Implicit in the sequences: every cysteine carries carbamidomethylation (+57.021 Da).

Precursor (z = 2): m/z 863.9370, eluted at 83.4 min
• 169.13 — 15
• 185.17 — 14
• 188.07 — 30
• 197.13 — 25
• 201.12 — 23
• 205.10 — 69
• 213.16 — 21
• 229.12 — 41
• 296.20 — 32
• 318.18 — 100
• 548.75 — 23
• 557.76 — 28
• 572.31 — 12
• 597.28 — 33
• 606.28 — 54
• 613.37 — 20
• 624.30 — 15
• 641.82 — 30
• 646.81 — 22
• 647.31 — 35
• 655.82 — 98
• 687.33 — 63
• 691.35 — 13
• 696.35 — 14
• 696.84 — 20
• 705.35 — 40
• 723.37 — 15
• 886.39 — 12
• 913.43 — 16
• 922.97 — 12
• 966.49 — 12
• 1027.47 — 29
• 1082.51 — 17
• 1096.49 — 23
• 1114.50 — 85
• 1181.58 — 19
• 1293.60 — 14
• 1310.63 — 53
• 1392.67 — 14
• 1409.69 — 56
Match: VESQKDPENSPVVLW (prob. 99%)
Modified residues: none | Elemental formula: C77H119N19O26 | Precursor error: +1.2 ppm | Intensity explained: 87% | Backbone bonds with an ion: 10 of 14 | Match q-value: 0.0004 | Source protein: Lysosomal protective protein (CTSA, P10619) | Taxon: Homo sapiens | Neutral mass: 1725.859 Da
Fragment ions: 169.13 int(PV-CO) | 185.17 int(VL-CO) | 197.13 int(PV) | 201.12 a2 | 205.10 y1 | 213.16 int(VL) | 229.12 b2 | 296.20 int(PVV) | 318.18 y2 | 548.75 b10-H2O²⁺ | 557.76 b10²⁺ | 572.31 b5 | 597.28 b11-H2O²⁺ | 606.28 b11²⁺ | 613.37 y5 | 624.30 int(PENSPV) | 646.81 b12-H2O²⁺ | 647.31 b12-NH3²⁺ | 655.82 b12²⁺ | 687.33 b6 | 696.35 b13-H2O²⁺ | 696.84 b13-NH3²⁺ | 705.35 b13²⁺ | 913.43 b8 | 1027.47 b9 | 1096.49 b10-H2O | 1114.50 b10 | 1293.60 b12-NH3 | 1310.63 b12 | 1392.67 b13-NH3 | 1409.69 b13

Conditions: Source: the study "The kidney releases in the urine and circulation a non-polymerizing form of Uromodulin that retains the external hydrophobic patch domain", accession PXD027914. In terms of species, the sample is from Homo sapiens. Digestion: chymotrypsin. Fragmentation mode: HCD.